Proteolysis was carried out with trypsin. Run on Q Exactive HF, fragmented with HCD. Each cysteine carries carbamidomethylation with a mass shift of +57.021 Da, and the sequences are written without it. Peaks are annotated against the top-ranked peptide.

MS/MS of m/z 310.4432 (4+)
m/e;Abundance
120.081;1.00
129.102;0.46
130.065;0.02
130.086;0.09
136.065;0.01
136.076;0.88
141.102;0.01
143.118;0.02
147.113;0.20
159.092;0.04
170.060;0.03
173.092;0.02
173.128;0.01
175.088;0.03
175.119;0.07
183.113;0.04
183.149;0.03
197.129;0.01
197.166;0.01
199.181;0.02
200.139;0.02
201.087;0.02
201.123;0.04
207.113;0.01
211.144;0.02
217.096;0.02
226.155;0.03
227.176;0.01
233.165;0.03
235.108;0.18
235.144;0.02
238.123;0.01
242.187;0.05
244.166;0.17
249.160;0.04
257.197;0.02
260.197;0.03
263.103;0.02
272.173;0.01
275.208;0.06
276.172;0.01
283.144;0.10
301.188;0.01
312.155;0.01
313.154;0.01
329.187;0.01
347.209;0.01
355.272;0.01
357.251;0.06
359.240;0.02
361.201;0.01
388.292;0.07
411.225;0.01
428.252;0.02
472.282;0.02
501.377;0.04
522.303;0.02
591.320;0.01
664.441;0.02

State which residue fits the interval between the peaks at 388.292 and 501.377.
The residue mass of leucine or isoleucine (L/I) is 113.084, which matches the gap of 113.085.

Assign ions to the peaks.
120.081 immonium F | 136.076 immonium Y | 129.102 y1-H2O | 147.113 y1 | 130.086 y1-NH3 | 388.292 y3 | 275.208 y2 | 242.187 int(LK) | 501.377 y4 | 173.092 int(AE-CO) | 428.252 int(KAEV) | 201.087 int(AE) | 199.181 int(IL-CO) | 200.139 int(KA) | 664.441 y5 | 257.197 y2-H2O | 276.172 b2 | 355.272 int(ILK) | 227.176 int(IL) | 347.209 b3

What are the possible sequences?
1. FKAEVYILKK - 99%

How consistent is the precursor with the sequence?
That is an error of +0.2 ppm, since the calculated m/z is 310.4431.